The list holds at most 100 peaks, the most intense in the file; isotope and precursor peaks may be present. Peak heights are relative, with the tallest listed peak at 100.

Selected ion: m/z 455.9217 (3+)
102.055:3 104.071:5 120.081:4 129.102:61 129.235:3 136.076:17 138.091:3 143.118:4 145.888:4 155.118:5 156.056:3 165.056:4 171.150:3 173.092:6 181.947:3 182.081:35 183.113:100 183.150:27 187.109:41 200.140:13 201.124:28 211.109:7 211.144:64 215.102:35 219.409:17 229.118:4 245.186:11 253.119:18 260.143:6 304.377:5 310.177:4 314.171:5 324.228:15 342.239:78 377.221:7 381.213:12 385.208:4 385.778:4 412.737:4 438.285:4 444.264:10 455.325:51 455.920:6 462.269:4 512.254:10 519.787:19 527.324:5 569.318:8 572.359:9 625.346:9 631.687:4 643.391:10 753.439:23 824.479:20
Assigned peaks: 182.08 y1, 201.12 a2, 753.44 y6, 824.48 y7, 519.79 y9²⁺, 253.12 y2, 136.08 immonium Y, 381.21 y3, 444.26 int AKLM, 512.25 y4, 625.35 y5, 569.32 y10²⁺, 377.22 y6²⁺, 211.11 b2-H2O, 455.92 prec³⁺, 314.17 int VVD, 462.27 y8²⁺, 412.74 y7²⁺, 310.18 b3-H2O, 385.21 int VDVA, 229.12 b2, 102.06 a1
Top hit: EVVDVAKLMKAY, probability 0.99
Modifications: none
Elemental formula: C62H104N14O18S
Intensity explained: 30%
Cleavages seen: 10 of 11
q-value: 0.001
Protein's organism: Homo sapiens
Measured neutral mass: 1364.743 Da
Order taken from the database: E1-V2

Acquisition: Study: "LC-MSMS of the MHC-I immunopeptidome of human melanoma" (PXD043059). Species: Homo sapiens. Recorded for this sample: extract: MHC class I immunoprecipitated peptides. Peptides analyzed as is, no protease digest. These spectra were measured on orbitrap.